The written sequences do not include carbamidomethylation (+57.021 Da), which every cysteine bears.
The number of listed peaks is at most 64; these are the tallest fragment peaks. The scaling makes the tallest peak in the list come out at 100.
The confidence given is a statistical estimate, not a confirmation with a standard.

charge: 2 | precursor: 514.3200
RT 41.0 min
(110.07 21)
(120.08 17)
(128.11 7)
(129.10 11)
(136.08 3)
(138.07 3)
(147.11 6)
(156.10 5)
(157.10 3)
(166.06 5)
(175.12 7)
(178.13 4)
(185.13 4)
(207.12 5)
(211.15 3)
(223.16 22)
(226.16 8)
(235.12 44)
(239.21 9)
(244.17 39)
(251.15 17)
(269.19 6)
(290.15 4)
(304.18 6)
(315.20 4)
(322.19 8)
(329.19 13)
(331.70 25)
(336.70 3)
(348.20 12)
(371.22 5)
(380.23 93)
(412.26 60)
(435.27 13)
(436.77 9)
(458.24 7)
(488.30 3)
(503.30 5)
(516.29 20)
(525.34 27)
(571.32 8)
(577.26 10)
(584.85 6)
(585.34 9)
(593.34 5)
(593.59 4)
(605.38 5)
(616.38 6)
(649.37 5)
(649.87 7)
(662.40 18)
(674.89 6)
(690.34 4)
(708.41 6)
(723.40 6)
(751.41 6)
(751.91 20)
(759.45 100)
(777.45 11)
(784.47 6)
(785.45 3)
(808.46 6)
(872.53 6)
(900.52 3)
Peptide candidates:
#1 [Acetyl]-IIPHLPAPK | 0.99
Mass error: +2.8 ppm | Intensity explained: 66% | Precursor neutral mass: 1026.625 Da | Order taken from the database: none
Peak labels:
(110.07 21) "imm. H"
(120.08 17) "unknown"
(128.11 7) "a1"
(129.10 11) "y1-H2O"
(136.08 3) "unknown"
(138.07 3) "unknown"
(147.11 6) "y1"
(156.10 5) "b1"
(157.10 3) "unknown"
(166.06 5) "unknown"
(175.12 7) "unknown"
(178.13 4) "unknown"
(185.13 4) "unknown"
(207.12 5) "int. PH-CO"
(211.15 3) "int. IP"
(223.16 22) "unknown"
(226.16 8) "y2-H2O"
(235.12 44) "int. PH"
(239.21 9) "unknown"
(244.17 39) "y2"
(251.15 17) "unknown"
(269.19 6) "b2"
(290.15 4) "unknown"
(304.18 6) "unknown"
(315.20 4) "y3"
(322.19 8) "unknown"
(329.19 13) "unknown"
(331.70 25) "y6^2"
(336.70 3) "unknown"
(348.20 12) "int. IPH"
(371.22 5) "unknown"
(380.23 93) "y7^2"
(412.26 60) "y4"
(435.27 13) "unknown"
(436.77 9) "y8^2"
(458.24 7) "unknown"
(488.30 3) "unknown"
(503.30 5) "b4"
(516.29 20) "int. PHLPA"
(525.34 27) "y5"
(571.32 8) "unknown"
(577.26 10) "unknown"
(584.85 6) "unknown"
(585.34 9) "unknown"
(593.34 5) "unknown"
(593.59 4) "unknown"
(605.38 5) "unknown"
(616.38 6) "b5"
(649.37 5) "unknown"
(649.87 7) "unknown"
(662.40 18) "y6"
(674.89 6) "unknown"
(690.34 4) "unknown"
(708.41 6) "unknown"
(723.40 6) "unknown"
(751.41 6) "unknown"
(751.91 20) "unknown"
(759.45 100) "y7"
(777.45 11) "unknown"
(784.47 6) "b7"
(785.45 3) "unknown"
(808.46 6) "unknown"
(872.53 6) "y8"
(900.52 3) "unknown"
Likely also present: HIALLGFEK/2 at m/z 514.30, with b2 251.15, b3 322.19, b4 435.27, b6 605.38, y7 777.45

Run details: The biological material was derived from Homo sapiens. The protease here was trypsin. Fragmentation type: HCD.